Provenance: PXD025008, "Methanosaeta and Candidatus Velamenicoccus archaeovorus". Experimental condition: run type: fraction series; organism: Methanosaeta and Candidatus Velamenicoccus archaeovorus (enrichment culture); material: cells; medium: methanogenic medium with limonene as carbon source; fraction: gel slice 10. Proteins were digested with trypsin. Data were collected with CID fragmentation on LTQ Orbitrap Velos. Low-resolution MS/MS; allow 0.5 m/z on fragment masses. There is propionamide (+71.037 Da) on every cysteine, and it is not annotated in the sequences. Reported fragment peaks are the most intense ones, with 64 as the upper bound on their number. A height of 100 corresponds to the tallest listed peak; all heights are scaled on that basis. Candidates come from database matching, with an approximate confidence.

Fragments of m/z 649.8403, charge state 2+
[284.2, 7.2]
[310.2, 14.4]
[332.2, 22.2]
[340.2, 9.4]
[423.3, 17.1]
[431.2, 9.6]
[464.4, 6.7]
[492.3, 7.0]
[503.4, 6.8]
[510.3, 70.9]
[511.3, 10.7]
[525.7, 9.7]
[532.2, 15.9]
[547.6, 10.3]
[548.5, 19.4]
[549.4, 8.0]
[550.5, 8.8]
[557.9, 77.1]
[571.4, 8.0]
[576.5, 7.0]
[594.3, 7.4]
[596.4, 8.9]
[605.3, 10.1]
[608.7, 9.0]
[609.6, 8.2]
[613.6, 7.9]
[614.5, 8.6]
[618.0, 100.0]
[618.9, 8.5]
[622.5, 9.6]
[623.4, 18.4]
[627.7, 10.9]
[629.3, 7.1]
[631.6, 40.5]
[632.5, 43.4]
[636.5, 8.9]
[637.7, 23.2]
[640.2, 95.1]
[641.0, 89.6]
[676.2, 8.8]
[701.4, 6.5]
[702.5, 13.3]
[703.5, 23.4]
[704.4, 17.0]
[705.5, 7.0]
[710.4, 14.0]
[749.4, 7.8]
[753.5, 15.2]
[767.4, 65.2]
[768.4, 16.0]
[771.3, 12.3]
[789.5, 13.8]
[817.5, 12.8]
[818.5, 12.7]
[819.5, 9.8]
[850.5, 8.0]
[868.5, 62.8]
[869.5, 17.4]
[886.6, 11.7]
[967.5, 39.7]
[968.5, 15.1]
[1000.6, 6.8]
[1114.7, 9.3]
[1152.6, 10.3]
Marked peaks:
284.2  y2
332.2  b3
431.2  b4
492.3  y4-H2O
510.3  y4
511.3  y4 iso1
532.2  b5
557.9  y10(2+)
571.4  b6-H2O
614.5  y11(2+)
623.4  y5
710.4  y6
749.4  y7-H2O
767.4  y7
768.4  y7 iso1
771.3  b8-H2O
789.5  b8
850.5  y8-H2O
868.5  y8
869.5  y8 iso1
886.6  b9
967.5  y9
968.5  y9 iso1
1114.7  y10
1152.6  b11
Plausible peptides: {"AIM(ox)VTGSLPEHK": "confident"}
Modified residues: oxidation on M3
Monoisotopic mass: 1297.6700 Da
Share of listed intensity explained: 43%
Neutral mass: 1297.666 Da